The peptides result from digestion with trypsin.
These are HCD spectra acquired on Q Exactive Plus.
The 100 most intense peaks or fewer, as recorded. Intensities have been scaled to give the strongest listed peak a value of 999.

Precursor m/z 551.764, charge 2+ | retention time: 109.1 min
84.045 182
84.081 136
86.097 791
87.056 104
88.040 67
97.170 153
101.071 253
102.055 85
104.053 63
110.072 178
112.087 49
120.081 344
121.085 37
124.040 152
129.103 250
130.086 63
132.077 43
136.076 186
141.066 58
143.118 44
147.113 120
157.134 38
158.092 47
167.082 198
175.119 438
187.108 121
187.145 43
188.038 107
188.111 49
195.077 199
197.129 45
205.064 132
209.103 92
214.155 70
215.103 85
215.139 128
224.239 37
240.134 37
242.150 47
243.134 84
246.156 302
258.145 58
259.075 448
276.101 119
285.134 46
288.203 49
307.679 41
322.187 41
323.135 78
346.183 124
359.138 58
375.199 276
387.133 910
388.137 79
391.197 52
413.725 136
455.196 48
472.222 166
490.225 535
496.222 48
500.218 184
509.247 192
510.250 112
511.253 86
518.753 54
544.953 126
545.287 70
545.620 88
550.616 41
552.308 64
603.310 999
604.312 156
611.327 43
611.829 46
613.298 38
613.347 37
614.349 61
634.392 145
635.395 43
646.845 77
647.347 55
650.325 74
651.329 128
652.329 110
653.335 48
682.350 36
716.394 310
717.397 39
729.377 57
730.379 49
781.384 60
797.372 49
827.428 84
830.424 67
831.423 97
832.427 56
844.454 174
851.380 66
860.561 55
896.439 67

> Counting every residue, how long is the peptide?
9 residues in total.

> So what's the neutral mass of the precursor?
The m/z less the proton mass (1.00728), all multiplied by 2, is 1101.513 Da.

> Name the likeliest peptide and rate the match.
(pyro)-QM(ox)QILDEAR, probability 0.99

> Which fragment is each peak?
y5+ 603.310
b3+ 387.133
Imm-L/I 86.097
y4+ 490.225
b2+ 259.075
y1+ 175.119
y6+ 716.394
y2+ 246.156
y3+ 375.199
Imm-Q 101.071
b2-CH4SO+ 195.077
b4+ 500.218
a1+ 84.045
y7+ 844.454
a4+ 472.222
y5+ iso1 604.312
y7-H2O++ 413.725
M(ox)Q internal 276.101
Imm-E 102.055
y7-NH3+ 827.428
b3+ iso1 388.137
b3-CH4SO+ 323.135
QI-CO internal 214.155
Imm-D 88.040
Imm-M 104.053
a3+ 359.138
Imm-R-NH3 112.087
QI internal 242.150
y1-NH3+ 158.092
y6+ iso1 717.397
b5+ 613.298

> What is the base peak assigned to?
The ion y5+ accounts for m/z 603.310: the last 5 residues (LDEAR), charge 1+.